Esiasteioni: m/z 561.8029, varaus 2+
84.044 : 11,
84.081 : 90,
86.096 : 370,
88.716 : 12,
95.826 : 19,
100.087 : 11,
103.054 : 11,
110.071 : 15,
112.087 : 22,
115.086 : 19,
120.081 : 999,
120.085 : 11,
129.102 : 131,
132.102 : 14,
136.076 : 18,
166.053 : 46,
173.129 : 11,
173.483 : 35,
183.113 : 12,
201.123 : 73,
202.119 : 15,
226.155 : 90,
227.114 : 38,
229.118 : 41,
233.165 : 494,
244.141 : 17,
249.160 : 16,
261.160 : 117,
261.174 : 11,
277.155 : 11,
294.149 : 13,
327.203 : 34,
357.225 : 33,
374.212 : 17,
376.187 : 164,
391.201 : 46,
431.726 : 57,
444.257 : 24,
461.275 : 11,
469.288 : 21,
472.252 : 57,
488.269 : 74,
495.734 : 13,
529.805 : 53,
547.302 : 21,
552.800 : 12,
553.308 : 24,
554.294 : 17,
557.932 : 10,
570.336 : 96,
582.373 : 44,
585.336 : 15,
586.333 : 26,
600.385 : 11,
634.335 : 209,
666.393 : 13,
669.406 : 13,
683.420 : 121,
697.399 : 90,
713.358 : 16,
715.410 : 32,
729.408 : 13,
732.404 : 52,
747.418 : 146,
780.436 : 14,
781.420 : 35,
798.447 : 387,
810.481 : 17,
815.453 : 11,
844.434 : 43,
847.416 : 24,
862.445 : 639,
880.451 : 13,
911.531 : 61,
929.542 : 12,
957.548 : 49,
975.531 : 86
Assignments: 166.053 (y1); 294.149 (y2); 391.201 (y3); 547.302 (y4); 634.335 (y5); 747.418 (y6); 374.212 (y6^2); 862.445 (y7); 431.726 (y7^2); 975.531 (y8); 488.269 (y8^2); 261.160 (b2); 376.187 (b3); 732.404 (b6); 957.548 (b8); 327.203 (y3-CH4SO); 570.336 (y5-CH4SO); 683.420 (y6-CH4SO); 729.408 (y6-H2O); 798.447 (y7-CH4SO); 844.434 (y7-H2O); 911.531 (y8-CH4SO); 233.165 (a2); 529.805 (precursor-CH4SO^2); 552.800 (precursor-H2O^2); 173.129 (internal-IS-CO); 183.113 (internal-IS-H2O); 201.123 (internal-IS); 226.155 (internal-PK); 229.118 (internal-LD); 244.141 (internal-SR); 357.225 (internal-ISR); 469.288 (internal-SRPK); 472.252 (internal-DISR); 84.081 (imm. K-NH3); 86.096 (imm. L/I); 112.087 (imm. R-NH3); 120.081 (imm. F)
Candidate peptides:
1. FLDISRPKM(ox): high, 99%
Precursor mass error: +0.8 ppm
Bond coverage: 8 of 8
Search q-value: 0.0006
Organism: Homo sapiens
Measured neutral mass: 1121.591 Da
Stretches of unproven order: none

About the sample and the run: The sample originates from Homo sapiens. The peptides were not produced by a protease digestion step. Which instrument and fragmentation? Orbitrap Fusion and HCD.